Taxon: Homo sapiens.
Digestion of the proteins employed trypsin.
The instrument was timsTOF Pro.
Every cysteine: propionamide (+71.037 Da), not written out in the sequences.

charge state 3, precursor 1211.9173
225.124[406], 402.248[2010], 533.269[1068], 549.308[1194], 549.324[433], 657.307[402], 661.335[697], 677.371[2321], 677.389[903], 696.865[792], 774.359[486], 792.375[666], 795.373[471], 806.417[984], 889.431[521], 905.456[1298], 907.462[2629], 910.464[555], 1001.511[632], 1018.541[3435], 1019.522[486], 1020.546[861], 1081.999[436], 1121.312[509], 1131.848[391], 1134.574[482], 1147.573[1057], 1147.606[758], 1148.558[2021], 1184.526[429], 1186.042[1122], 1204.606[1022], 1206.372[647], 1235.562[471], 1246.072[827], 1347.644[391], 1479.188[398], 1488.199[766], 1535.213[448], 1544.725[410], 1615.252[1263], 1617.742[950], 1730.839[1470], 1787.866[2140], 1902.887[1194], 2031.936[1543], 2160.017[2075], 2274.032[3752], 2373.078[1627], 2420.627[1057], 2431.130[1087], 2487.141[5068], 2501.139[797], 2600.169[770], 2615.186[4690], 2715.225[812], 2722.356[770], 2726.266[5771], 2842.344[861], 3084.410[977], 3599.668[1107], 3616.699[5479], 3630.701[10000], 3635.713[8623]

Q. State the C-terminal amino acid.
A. Arginine, written R.

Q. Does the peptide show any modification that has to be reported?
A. The answer is no.

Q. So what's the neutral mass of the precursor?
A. Using (m/z − 1.00728) × 3, the mass is 3632.730 Da.

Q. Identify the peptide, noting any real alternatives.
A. QIYQQMLLEGGVNQEDGPDQQQNLTEQFLNR
Match probability: 99%

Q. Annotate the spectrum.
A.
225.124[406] b2-NH3, 402.248[2010] y3, 533.269[1068] b4, 549.308[1194] y4, 549.324[433] ?, 657.307[402] ?, 661.335[697] b5, 677.371[2321] y5, 677.389[903] ?, 696.865[792] ?, 774.359[486] b6-H2O, 792.375[666] b6, 795.373[471] ?, 806.417[984] y6, 889.431[521] ?, 905.456[1298] b7, 907.462[2629] y7, 910.464[555] ?, 1001.511[632] b8-NH3, 1018.541[3435] b8, 1019.522[486] ?, 1020.546[861] y8, 1081.999[436] ?, 1121.312[509] ?, 1131.848[391] ?, 1134.574[482] y9, 1147.573[1057] b9, 1147.606[758] ?, 1148.558[2021] ?, 1184.526[429] ?, 1186.042[1122] ?, 1204.606[1022] b10, 1206.372[647] ?, 1235.562[471] y22-NH3(2+), 1246.072[827] ?, 1347.644[391] ?, 1479.188[398] ?, 1488.199[766] ?, 1535.213[448] ?, 1544.725[410] ?, 1615.252[1263] y28(2+), 1617.742[950] ?, 1730.839[1470] y14, 1787.866[2140] y15, 1902.887[1194] y16, 2031.936[1543] y17, 2160.017[2075] y18, 2274.032[3752] y19, 2373.078[1627] y20, 2420.627[1057] ?, 2431.130[1087] ?, 2487.141[5068] y22, 2501.139[797] ?, 2600.169[770] ?, 2615.186[4690] ?, 2715.225[812] ?, 2722.356[770] ?, 2726.266[5771] ?, 2842.344[861] y25, 3084.410[977] y27-NH3, 3599.668[1107] ?, 3616.699[5479] ?, 3630.701[10000] ?, 3635.713[8623] ?

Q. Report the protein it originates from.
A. WD repeat-containing protein 47 (WDR47, O94967), residues 448 to 478.

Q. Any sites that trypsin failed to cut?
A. No.